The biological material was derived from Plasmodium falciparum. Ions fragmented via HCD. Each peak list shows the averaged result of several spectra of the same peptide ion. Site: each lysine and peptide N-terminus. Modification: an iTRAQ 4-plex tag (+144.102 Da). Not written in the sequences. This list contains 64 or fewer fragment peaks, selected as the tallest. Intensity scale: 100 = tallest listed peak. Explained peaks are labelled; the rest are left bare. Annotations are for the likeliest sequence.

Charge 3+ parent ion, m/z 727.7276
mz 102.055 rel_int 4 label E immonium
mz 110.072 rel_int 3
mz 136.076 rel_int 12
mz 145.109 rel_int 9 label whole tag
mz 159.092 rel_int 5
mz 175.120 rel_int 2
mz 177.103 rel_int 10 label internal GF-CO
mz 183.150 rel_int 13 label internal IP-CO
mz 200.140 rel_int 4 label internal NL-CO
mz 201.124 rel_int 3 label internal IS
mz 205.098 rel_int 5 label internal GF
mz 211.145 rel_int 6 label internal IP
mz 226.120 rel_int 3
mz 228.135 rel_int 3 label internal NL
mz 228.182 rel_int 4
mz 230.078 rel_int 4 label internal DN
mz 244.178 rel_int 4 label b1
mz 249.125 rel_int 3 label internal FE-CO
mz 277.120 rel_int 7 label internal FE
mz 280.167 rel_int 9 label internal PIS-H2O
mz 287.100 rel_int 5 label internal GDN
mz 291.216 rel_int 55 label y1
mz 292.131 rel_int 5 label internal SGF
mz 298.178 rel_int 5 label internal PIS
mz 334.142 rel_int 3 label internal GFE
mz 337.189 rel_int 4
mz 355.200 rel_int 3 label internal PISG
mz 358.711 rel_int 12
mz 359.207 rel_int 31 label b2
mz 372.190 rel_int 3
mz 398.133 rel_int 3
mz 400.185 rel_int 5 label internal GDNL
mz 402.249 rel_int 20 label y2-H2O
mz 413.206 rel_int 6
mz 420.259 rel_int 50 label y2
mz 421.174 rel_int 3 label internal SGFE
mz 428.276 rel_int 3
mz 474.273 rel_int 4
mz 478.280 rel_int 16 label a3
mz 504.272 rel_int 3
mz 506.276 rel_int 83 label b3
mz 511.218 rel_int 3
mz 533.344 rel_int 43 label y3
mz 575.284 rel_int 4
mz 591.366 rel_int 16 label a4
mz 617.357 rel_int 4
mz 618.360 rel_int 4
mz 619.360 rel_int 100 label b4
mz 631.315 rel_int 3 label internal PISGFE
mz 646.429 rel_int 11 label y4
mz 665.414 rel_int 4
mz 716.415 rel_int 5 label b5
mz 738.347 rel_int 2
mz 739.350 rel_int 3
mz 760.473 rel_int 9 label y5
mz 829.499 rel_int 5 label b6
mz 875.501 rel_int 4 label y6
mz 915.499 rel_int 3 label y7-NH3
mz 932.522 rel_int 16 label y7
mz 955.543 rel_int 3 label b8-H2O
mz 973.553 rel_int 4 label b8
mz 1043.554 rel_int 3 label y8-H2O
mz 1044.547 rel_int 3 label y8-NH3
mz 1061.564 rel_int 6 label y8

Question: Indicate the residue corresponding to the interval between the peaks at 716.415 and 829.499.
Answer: Delta = 113.084; match: leucine or isoleucine (L/I) (residue mass 113.084).

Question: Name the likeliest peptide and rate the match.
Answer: VDFIPISGFEGDNLIEK - very high, 99%

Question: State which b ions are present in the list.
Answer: b1, b2, b3, b4, b5, b6 and b8.

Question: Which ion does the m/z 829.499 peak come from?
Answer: For m/z 829.499, the assignment is b6: the first 6 residues (VDFIPI), charge 1+.

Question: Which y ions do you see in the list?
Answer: y1, y2, y3, y4, y5, y6, y7 and y8.